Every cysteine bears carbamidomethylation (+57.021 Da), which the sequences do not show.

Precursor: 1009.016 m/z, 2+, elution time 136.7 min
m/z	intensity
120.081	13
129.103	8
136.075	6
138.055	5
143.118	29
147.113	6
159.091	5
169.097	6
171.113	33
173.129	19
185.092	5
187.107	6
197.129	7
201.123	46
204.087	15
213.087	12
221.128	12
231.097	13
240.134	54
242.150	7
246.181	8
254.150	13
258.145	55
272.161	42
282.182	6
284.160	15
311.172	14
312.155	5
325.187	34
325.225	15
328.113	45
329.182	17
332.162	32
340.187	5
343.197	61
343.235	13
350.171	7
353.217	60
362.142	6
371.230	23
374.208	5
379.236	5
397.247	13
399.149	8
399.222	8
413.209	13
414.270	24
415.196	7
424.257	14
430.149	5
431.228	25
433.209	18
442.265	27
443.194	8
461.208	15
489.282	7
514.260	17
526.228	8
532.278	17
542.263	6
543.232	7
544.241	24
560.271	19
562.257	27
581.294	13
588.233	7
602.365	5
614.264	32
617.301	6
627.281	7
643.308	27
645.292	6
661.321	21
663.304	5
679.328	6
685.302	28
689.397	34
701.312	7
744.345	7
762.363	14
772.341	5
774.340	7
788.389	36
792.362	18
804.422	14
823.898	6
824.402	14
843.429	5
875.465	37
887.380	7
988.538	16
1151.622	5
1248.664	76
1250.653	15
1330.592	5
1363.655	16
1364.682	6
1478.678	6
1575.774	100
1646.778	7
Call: AVSLAPDDPYIADSLGWVK
Certainty: 99%
Intensity explained: 49%; Bond coverage: 14 of 18
Peak labels: 129.103 (y1-18); 136.075 (imm(Y)); 143.118 (a2); 147.113 (y1); 159.091 (imm(W)); 171.113 (b2); 240.134 (b3-18); 246.181 (y2); 254.150 (int(SLA-18)); 258.145 (b3); 272.161 (int(SLA)); 282.182 (int(LAP)); 328.113 (int(PDD)); 343.235 (a4); 353.217 (b4-18); 371.230 (b4); 374.208 (int(PYI)); 399.149 (int(APDD)); 414.270 (a5); 424.257 (b5-18); 442.265 (b5); 489.282 (y4); 560.271 (int(PYIAD)); 588.233 (int(PDDPY)); 602.365 (y5); 689.397 (y6); 701.312 (int(PDDPYI)); 788.389 (y14(2+)); 804.422 (y7); 823.898 (y15(2+)); 875.465 (y8); 988.538 (y9); 1151.622 (y10); 1248.664 (y11); 1575.774 (y14)

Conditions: Protein cleavage by trypsin. Spectra from Q Exactive HF, fragmentation method HCD.